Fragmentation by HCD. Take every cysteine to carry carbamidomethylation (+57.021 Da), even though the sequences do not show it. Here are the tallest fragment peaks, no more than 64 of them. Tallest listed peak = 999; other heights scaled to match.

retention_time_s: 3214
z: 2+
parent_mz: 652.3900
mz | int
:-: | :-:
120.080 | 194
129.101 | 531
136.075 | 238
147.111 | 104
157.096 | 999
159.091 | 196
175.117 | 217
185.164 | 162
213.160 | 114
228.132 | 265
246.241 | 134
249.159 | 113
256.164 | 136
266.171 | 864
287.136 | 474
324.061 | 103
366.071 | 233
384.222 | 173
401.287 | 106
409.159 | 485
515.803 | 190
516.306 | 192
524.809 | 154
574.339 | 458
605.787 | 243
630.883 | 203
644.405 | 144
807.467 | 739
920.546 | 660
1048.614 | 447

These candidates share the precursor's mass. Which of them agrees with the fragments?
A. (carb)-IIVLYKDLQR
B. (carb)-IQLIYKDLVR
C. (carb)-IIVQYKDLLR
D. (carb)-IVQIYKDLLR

Option D, (carb)-IVQIYKDLLR. Matching the b and y ions to the spectrum gives 3 for A, 4 for B, 7 for C and 12 for D.

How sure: 0.99
Marked peaks: 175.117 is y1 | 401.287 is y3 | 516.306 is y4 | 644.405 is y5 | 807.467 is y6 | 920.546 is y7 | 1048.614 is y8 | 524.809 is y8 2+ | 574.339 is y9 2+ | 157.096 is b1 | 256.164 is b2 | 384.222 is b3 | 515.803 is y8-H2O 2+ | 129.101 is a1 | 228.132 is int VQ | 136.075 is Y immonium